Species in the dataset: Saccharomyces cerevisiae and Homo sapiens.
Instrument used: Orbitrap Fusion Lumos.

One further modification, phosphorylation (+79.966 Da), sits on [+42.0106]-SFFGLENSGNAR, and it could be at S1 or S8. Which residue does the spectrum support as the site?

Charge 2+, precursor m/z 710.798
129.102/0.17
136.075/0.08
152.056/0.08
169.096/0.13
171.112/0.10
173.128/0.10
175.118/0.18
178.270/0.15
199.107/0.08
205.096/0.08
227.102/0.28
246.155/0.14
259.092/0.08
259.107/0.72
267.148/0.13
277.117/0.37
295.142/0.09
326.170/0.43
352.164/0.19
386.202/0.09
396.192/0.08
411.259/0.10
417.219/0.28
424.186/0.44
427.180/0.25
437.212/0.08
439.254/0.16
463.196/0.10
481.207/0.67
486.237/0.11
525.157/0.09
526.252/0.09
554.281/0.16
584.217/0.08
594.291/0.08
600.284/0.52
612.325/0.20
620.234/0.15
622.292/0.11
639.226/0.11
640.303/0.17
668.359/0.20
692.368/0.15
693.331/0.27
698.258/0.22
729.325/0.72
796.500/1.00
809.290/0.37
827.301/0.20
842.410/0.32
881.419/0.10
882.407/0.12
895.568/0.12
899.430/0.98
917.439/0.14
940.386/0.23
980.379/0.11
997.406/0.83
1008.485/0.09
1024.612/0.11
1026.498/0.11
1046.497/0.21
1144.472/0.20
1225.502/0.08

Checked against b3 at 424.186, b4 at 481.207 and y9 at 997.406: S8 fits, no fit for S1. site: S8 | peptide: [+42.0106]-SFFGLENS[+79.9663]GNAR.

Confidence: 99%
Identified fragments:
m/z 171.11: int(GL)
m/z 175.12: y1
m/z 205.10: int(FG)
m/z 246.16: y2
m/z 259.11: b2-18
m/z 267.15: int(FF-28)
m/z 277.12: b2
m/z 295.14: int(FF)
m/z 352.16: int(FFG)
m/z 396.19: a3
m/z 417.22: y4
m/z 424.19: b3
m/z 463.20: b4-18
m/z 481.21: b4
m/z 486.24: y5-98
m/z 584.22: y5
m/z 594.29: b5
m/z 600.28: y6-98
m/z 698.26: y6
m/z 729.33: y7-98
m/z 809.29: y7-18
m/z 827.30: y7
m/z 842.41: y8-98
m/z 899.43: y9-98
m/z 940.39: y8
m/z 980.38: y9-17
m/z 997.41: y9
m/z 1046.50: y10-98
m/z 1144.47: y10